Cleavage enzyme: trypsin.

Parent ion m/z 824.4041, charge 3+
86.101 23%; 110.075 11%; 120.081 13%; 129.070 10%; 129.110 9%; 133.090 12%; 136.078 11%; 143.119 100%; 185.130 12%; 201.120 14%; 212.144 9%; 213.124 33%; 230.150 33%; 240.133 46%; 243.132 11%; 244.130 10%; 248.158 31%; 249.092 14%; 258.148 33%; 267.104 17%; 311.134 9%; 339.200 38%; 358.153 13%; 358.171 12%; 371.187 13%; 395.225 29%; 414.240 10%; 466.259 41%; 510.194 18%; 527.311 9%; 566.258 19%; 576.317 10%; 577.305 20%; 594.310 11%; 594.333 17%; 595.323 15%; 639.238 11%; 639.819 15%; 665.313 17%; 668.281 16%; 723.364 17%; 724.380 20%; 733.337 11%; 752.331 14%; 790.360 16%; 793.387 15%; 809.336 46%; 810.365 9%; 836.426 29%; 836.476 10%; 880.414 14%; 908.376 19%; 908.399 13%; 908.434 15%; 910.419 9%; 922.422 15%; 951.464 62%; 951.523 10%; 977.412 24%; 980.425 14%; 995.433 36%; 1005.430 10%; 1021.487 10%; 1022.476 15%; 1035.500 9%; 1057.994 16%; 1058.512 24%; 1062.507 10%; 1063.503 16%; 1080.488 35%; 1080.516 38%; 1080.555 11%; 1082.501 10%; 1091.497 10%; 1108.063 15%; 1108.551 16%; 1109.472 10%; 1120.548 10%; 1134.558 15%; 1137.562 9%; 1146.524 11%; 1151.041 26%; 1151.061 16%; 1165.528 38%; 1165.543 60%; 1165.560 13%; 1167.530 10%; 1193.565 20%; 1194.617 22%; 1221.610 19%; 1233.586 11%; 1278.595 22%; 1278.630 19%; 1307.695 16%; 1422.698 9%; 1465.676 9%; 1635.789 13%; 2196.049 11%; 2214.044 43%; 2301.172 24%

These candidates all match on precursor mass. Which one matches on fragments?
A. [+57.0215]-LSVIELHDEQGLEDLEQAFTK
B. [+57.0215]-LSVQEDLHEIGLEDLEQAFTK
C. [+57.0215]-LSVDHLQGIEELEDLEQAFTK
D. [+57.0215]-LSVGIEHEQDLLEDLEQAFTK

It's D: [+57.0215]-LSVGIEHEQDLLEDLEQAFTK. The b and y ions that match come to 14 for A, 13 for B, 12 for C and 16 for D.

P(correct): 0.85
Peak assignments: 143.119 is a1+ | 951.464 is y8+ | 1165.543 is b10+ | 240.133 is b2-H2O+ | 466.259 is y4+ | 339.200 is b3-H2O+ | 1080.516 is y9+ | 230.150 is a2+ | 258.148 is b2+ | 248.158 is y2+ | 395.225 is y3+ | 577.305 is y5-NH3+ | 1278.630 is b11+ | 510.194 is int HEQD | 594.333 is y5+ | 723.364 is y6+ | 1063.503 is y9-NH3+ | 1151.061 is y20++ | 639.819 is b11++ | 908.434 is y15++ | 120.081 is imm F | 1635.789 is b14+ | 2196.049 is y19-H2O+ | 414.240 is b4+ | 244.130 is int SVG | 576.317 is y5-H2O+ | 1062.507 is y9-H2O+ | 527.311 is b5+